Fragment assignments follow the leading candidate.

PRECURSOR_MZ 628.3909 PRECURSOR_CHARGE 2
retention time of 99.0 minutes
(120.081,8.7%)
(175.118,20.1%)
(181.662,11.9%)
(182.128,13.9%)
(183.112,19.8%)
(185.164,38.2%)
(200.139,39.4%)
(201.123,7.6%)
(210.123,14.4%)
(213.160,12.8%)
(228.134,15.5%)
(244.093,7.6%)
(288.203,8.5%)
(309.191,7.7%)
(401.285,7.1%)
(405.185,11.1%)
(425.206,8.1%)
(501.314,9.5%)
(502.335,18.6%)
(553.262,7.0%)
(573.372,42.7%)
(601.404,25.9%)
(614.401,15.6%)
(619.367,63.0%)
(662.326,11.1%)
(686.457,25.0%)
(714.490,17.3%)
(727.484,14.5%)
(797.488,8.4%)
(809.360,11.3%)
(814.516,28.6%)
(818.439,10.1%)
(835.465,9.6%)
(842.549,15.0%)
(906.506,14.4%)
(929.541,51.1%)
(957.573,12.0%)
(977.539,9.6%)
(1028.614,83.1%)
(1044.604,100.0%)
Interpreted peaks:
- y1+, 175.118
- a3+, 200.139
- b3-H2O+, 210.123
- b3+, 228.134
- y4+, 501.314
- y5+, 614.401
- y6+, 727.484
Suggested sequence: GAVSTLLLVVQR
Assignment confidence: 0.90
PTMs: none
Molecular formula: C56H102N16O16
Theoretical neutral mass: 1254.7660 Da
Precursor error: +1.0 ppm
Backbone bonds with an ion: 5 of 11
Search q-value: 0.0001
Likely also present: HNDPVVM[Oxidation]VAAYELLAAR [z=3] - b6+ 662.326, b7+ 809.360, y7+ 835.465, y8+ 906.506, y9+ 977.539

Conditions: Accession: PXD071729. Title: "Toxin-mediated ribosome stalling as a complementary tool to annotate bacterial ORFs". Origin (species): Mycobacterium tuberculosis H37Rv. Digestion enzyme: trypsin. Data were collected on Orbitrap Eclipse.